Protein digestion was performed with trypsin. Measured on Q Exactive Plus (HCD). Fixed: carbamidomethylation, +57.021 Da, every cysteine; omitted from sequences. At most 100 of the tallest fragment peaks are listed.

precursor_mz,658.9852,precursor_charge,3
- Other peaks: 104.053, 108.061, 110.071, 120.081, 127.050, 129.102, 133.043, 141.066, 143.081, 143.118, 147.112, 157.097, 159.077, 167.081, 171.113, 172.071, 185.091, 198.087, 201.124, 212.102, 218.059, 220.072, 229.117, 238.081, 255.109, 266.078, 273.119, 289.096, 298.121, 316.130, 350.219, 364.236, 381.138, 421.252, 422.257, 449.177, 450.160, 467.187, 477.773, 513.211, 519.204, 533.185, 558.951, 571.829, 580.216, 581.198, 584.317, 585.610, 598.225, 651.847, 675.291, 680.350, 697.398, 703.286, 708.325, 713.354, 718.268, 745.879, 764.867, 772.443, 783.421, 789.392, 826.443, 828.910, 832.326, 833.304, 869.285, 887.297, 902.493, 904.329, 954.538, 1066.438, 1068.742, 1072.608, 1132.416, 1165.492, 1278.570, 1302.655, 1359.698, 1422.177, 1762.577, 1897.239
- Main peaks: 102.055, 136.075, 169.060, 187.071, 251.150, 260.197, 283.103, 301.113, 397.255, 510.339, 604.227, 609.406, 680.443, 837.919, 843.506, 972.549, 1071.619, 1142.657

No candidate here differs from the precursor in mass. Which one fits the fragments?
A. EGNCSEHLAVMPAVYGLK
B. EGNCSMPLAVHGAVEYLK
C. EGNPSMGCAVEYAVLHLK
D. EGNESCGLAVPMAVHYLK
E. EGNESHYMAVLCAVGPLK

Option C: EGNPSMGCAVEYAVLHLK.

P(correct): 99%
Fragment assignments: 102.055 is a1+ | 104.053 is M immonium | 110.071 is H immonium | 129.102 is y1-H2O+ | 133.043 is C(cam) immonium | 136.075 is Y immonium | 143.118 is internal AV-CO | 147.112 is y1+ | 157.097 is internal PS-CO | 159.077 is a2+ | 167.081 is internal PS-H2O | 169.060 is b2-H2O+ | 171.113 is internal AV | 172.071 is internal GN | 185.091 is internal PS | 187.071 is b2+ | 201.124 is internal VE-CO | 212.102 is internal NP | 218.059 is internal GC | 229.117 is internal VE | 251.150 is internal LH | 260.197 is y2+ | 273.119 is a3+ | 283.103 is b3-H2O+ | 289.096 is internal GCA | 298.121 is internal PSM-H2O | 301.113 is b3+ | 316.130 is internal PSM | 350.219 is internal VLH | 364.236 is internal LHL | 381.138 is b4-NH3+ | 397.255 is y3+ | 421.252 is internal AVLH | 422.257 is y7++ | 467.187 is b5-H2O+ | 477.773 is y8-H2O++ | 510.339 is y4+ | 533.185 is internal PSMGC | 558.951 is y15+++ | 571.829 is y10++ | 598.225 is b6-H2O+ | 609.406 is y5+ | 651.847 is y11++ | 680.350 is y12++ | 680.443 is y6+ | 745.879 is y13++ | 789.392 is y14++ | 828.910 is y15-H2O++ | 837.919 is y15++ | 843.506 is y7+ | 887.297 is b9-NH3+ | 904.329 is b9+ | 954.538 is y8-H2O+ | 972.549 is y8+ | 1071.619 is y9+ | 1142.657 is y10+ | 1359.698 is y12+